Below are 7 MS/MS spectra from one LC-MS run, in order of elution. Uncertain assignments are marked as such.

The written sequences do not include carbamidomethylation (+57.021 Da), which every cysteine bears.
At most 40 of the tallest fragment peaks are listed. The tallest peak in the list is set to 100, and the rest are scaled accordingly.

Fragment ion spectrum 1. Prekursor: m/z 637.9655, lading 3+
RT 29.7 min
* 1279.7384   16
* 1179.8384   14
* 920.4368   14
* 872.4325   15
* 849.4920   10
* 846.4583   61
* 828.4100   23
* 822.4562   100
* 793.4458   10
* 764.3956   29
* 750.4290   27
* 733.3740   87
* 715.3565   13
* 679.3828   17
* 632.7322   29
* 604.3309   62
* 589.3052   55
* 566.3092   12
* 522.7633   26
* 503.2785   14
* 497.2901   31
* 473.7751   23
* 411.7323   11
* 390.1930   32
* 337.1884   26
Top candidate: ASQSRPNS[+79.9663]SALETLGGEK (0.40); alternatively ASQSRPNSS[+79.9663]ALETLGGEK (0.30); alternatively ASQS[+79.9663]RPNSSALETLGGEK (0.20); alternatively none of these (0.10)
Positional isomers that this scan does not fully resolve.
Matched peaks for the first candidate: {"503.2785": "y5", "604.3309": "y6", "715.3565": "y7-18", "733.3740": "y7", "764.3956": "y15-98(2+)", "846.4583": "y8"}

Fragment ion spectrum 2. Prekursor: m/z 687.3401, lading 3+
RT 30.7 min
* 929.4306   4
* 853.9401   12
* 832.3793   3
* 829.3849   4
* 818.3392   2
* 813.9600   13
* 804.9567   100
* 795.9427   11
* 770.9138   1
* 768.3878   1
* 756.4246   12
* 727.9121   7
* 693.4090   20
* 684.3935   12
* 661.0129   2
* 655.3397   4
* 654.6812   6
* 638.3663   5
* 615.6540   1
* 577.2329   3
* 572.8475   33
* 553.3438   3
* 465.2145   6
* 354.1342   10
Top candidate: DTHPGS[+79.9663]PGSPGPALRPLPAR (0.65); alternatively DTHPGSPGS[+79.9663]PGPALRPLPAR (0.25)
Positional isomers that this scan does not fully resolve.
Matched peaks for the first candidate: {"354.1342": "b3", "553.3438": "y5", "572.8475": "y11(2+)", "577.2329": "b6-98", "654.6812": "p-98(3+)", "684.3935": "y14-18(2+)", "693.4090": "y14(2+)", "727.9121": "y15-98(2+)", "756.4246": "y16-98(2+)", "768.3878": "y15-17(2+)", "804.9567": "y17-98(2+)", "818.3392": "b9-98", "853.9401": "y17(2+)"}

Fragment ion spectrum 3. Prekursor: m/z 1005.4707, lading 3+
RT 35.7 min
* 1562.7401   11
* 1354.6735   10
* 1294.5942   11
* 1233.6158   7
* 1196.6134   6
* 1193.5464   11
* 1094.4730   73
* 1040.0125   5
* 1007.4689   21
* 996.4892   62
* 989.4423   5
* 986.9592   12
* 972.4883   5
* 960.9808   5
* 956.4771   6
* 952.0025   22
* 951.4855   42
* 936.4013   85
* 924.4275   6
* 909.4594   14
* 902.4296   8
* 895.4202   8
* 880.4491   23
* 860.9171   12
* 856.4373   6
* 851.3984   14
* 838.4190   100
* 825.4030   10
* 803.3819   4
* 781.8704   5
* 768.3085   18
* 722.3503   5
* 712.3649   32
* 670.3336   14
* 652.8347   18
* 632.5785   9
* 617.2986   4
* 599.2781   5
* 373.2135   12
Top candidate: ISREPEPAAGPQAEESATVSAPAPMS[+79.9663]PTR (0.95)
Chemical formula: C123H201N36O48PS; Intensity explained: 82%; Cleavages seen: 13 of 28
Matched peaks: {"373.2135": "y3", "652.8347": "b13(2+)", "670.3336": "y6-98", "712.3649": "b6", "768.3085": "y6", "781.8704": "b15(2+)", "825.4030": "b16(2+)", "838.4190": "y8-98", "860.9171": "b17(2+)", "880.4491": "b8", "902.4296": "b18-18(2+)", "909.4594": "y9-98", "936.4013": "y8", "951.4855": "b9", "960.9808": "b19(2+)", "989.4423": "y9-18", "996.4892": "y10-98", "1040.0125": "b21(2+)", "1094.4730": "y10", "1193.5464": "y11", "1196.6134": "y12-98", "1233.6158": "b12", "1294.5942": "y12", "1354.6735": "y14-98", "1562.7401": "b15"}

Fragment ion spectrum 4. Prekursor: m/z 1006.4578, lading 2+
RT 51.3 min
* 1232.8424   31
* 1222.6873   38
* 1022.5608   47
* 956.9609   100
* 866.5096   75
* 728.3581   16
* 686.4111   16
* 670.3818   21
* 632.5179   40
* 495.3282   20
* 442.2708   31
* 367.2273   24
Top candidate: AGM[+15.9949]SSNQSISS[+79.9663]PVLDAVPR (0.80); alternatively AGM[+15.9949]SSNQSIS[+79.9663]SPVLDAVPR (0.10)
Positional isomers that this scan does not fully resolve.
Matched peaks for the first candidate: {"442.2708": "y4", "670.3818": "y6", "866.5096": "y8", "1022.5608": "y10-98", "1222.6873": "y12-98"}

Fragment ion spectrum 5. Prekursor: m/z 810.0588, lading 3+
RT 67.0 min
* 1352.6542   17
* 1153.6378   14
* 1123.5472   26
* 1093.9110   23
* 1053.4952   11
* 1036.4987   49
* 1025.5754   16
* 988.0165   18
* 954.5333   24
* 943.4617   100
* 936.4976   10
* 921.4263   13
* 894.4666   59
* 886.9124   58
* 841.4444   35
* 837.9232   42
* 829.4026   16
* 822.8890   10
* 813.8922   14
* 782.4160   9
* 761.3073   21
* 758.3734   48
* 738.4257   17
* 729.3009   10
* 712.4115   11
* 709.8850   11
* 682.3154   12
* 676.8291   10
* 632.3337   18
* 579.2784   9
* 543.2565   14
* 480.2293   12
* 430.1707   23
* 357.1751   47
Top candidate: IDQWLEQYTQAIETAGRT[+79.9663]PK (0.85); alternatively IDQWLEQYTQAIET[+79.9663]AGRTPK (0.15)
Positional isomers that this scan does not fully resolve.
Chemical formula: C104H163N28O37P; Intensity explained: 75%; Cleavages seen: 6 of 19
Matched peaks for the first candidate: {"357.1751": "b3", "430.1707": "DQW internal", "543.2565": "b4", "676.8291": "y12(2+)", "712.4115": "y7-98", "758.3734": "y13(2+)", "813.8922": "y14-17(2+)", "837.9232": "y15-98(2+)", "841.4444": "y8-98", "886.9124": "y15(2+)", "894.4666": "y16-98(2+)", "921.4263": "y8-18", "943.4617": "y16(2+)", "954.5333": "y9-98", "1025.5754": "y10-98", "1036.4987": "y17(2+)", "1123.5472": "y10", "1153.6378": "y11-98", "1352.6542": "y12"}

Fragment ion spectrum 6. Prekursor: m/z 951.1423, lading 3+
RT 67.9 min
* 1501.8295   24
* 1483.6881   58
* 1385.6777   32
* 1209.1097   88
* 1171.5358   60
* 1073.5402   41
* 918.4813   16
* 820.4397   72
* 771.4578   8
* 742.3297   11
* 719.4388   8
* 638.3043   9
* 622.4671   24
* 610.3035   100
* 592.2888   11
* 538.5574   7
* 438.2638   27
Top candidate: SLSFPILNPALSQPSQPSS[+79.9663]PLPGSHGR (0.55); alternatively SLSFPILNPALSQPSQPS[+79.9663]SPLPGSHGR (0.05); alternatively none of these (0.40)
Positional isomers that this scan does not fully resolve.
Matched peaks for the first candidate: {"592.2888": "y6-18", "610.3035": "y6", "742.3297": "y14(2+)", "820.4397": "y8", "918.4813": "p-98(3+)", "1073.5402": "y11-98", "1171.5358": "y11", "1209.1097": "y23(2+)", "1385.6777": "y14-98", "1483.6881": "y14"}

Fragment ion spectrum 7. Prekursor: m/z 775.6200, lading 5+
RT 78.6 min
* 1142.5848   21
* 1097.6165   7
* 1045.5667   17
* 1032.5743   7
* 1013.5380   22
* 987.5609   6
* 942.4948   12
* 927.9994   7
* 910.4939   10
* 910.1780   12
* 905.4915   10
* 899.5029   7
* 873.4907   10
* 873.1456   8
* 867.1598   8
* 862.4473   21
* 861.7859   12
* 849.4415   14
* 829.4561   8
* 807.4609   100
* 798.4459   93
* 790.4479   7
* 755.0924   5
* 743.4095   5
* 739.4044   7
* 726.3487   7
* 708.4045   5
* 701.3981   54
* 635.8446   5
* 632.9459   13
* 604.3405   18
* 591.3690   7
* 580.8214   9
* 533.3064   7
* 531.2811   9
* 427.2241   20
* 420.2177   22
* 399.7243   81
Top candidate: VPLAPITDPQQLQLS[+79.9663]PLKGLSLVDKENTPPALSGTR (0.85); alternatively none of these (0.15)
Chemical formula: C169H286N45O56P; Intensity explained: 66%; Cleavages seen: 13 of 35
Matched peaks: {"399.7243": "y8(2+)", "420.2177": "y4", "533.3064": "y5", "604.3405": "y6", "635.8446": "y12(2+)", "701.3981": "y7", "708.4045": "PQQLQL internal", "798.4459": "y8", "807.4609": "b8", "899.5029": "y9", "905.4915": "y25(3+)", "927.9994": "y18(2+)", "1013.5380": "y10", "1032.5743": "b10", "1142.5848": "y11"}

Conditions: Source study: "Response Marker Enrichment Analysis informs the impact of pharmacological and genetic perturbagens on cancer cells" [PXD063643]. Species: Homo sapiens. Experimental condition: strain: HL-60; material: acute myeloid leukaemia cell line cells; health: acute myeloid leukaemia; extract: phosphopeptide enrichment (TiO2). Proteolysis was carried out with trypsin. The instrument in this experiment was Q Exactive.